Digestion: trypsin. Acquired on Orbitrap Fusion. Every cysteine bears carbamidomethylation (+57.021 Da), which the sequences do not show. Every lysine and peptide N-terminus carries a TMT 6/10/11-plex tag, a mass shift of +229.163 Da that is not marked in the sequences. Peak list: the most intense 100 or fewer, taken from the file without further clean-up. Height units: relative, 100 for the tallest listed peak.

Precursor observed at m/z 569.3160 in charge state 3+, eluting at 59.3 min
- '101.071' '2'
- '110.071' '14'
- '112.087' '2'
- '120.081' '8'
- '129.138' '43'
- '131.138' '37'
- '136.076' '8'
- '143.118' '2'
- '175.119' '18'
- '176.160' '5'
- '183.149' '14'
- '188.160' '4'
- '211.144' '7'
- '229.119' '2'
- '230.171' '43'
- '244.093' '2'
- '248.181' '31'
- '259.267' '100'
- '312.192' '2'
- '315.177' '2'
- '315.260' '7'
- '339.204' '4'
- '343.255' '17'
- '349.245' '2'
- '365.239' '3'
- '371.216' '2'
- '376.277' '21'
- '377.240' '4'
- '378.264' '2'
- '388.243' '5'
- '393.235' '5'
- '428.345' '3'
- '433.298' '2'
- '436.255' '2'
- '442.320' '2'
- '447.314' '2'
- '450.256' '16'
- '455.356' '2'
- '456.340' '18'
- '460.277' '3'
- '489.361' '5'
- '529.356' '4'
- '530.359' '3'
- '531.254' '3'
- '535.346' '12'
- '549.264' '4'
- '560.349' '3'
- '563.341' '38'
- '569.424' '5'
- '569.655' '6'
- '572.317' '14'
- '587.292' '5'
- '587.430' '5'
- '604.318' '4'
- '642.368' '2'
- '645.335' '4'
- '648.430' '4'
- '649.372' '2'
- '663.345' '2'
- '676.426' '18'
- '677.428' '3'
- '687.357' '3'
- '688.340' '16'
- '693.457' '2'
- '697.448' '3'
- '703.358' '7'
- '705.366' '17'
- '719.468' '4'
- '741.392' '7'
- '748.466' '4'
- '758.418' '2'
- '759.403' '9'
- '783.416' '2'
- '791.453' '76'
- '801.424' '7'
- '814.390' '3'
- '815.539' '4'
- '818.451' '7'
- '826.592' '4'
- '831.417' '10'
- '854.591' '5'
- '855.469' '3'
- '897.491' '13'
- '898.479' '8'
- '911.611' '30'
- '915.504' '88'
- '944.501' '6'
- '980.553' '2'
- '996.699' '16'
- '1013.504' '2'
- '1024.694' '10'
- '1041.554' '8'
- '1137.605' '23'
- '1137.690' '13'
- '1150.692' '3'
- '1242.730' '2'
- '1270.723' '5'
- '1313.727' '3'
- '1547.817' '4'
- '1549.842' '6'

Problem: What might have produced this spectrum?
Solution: YGIIDPLTSEGRR
Assignment confidence: 0.90

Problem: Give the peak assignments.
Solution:
imm(R-NH3) 112.087
reporter ion 129.138
reporter ion 131.138
imm(Y) 136.076
y1 175.119
PL-CO internal 183.149
PL internal 211.144
ID internal 229.119
tag ion 230.171
PLT internal 312.192
a1 365.239
y3-NH3 371.216
y3 388.243
b1 393.235
b2 450.256
a3 535.346
b3 563.341
y10 2+ 572.317
y5-NH3 587.292
y5 604.318
a4 648.430
b4 676.426
b4 isotope 677.428
y6-H2O 687.357
y6-NH3 688.340
y6 705.366
b5 791.453
y7-NH3 801.424
y7 818.451
y8-H2O 897.491
y8-NH3 898.479
y8 915.504
y9-NH3 1013.504
y12 1313.727

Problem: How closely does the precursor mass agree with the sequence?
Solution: Since the calculated m/z is 569.3193, the error works out to -5.9 ppm.